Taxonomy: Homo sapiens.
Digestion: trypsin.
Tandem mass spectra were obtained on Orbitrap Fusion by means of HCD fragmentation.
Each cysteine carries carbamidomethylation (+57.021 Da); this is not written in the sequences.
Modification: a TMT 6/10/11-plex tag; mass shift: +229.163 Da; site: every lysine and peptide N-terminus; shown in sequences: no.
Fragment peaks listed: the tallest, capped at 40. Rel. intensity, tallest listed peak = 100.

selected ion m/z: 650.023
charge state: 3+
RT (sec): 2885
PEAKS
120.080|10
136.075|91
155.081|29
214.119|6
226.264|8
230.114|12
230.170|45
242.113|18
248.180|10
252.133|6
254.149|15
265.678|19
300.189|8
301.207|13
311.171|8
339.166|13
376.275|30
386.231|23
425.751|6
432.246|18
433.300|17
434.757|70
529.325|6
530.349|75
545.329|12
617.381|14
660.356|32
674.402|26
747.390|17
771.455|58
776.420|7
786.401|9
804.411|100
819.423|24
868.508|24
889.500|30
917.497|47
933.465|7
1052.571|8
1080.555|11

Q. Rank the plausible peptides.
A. AMLDSGIYPPGSPGK - 0.99

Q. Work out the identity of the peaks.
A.
- b6, 804.411
- imm(Y), 136.075
- y3, 530.349
- y7++, 434.757
- y6, 771.455
- b7, 917.497
- whole tag, 230.170
- b4, 660.356
- y1, 376.275
- a7, 889.500
- internal PG, 155.081
- y5, 674.402
- y7, 868.508
- y6++, 386.231
- y3++, 265.678
- internal PGS, 242.113
- b2, 432.246
- b5, 747.390
- y2, 433.300
- y4, 617.381
- b1, 301.207
- internal PPGS, 339.166
- b3, 545.329
- b8, 1080.555
- b6-H2O, 786.401
- y4-H2O++, 300.189
- a6, 776.420
- internal PPG, 252.133
- y7-H2O++, 425.751

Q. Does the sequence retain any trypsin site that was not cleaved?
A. Missed sites: 0.

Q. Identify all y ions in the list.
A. y1, y2, y3, y4, y5, y6 and y7.

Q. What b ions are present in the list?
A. b1, b2, b3, b4, b5, b6, b7 and b8.